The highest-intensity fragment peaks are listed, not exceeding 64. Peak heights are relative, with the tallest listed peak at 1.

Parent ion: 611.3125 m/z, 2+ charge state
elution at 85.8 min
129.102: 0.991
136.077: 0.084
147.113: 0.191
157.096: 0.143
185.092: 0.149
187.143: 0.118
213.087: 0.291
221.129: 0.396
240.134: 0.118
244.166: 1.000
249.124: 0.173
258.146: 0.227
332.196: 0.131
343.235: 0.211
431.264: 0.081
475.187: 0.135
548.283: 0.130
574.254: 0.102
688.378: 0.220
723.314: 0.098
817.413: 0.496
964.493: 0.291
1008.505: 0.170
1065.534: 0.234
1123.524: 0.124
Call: GVTFEDMVVPK [very high, 99%]
Formula: C55H88N12O17S; Intensity explained: 77%; Cleavages seen: 7 of 10; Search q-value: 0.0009; Source protein: Medium-chain specific acyl-CoA dehydrogenase, mitochondrial (RvY_09008-1, A0A1D1V7U5); Observed mass: 1220.610 Da; Order not fixed by the main ion series: G1-V2, D6-V8
Peak assignments: a(2) (129.10); y(1) (147.11); b(2) (157.10); int(TF-CO) (221.13); b(3)-H2O (240.13); y(2) (244.17); int(TF) (249.12); b(3) (258.15); y(3) (343.24); int(EDMV) (475.19); y(6) (688.38); y(7) (817.41); y(8) (964.49); y(9) (1065.53)

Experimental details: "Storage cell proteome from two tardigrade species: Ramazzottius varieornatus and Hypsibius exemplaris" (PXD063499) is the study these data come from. Species listed for the study: Ramazzottius varieornatus and Hypsibius exemplaris. Recorded for this sample: material: storage cells; treatment: starved 48 h. Cleavage enzyme: trypsin. Mass spectrometer: Orbitrap Exploris 480. Fragmentation method: HCD.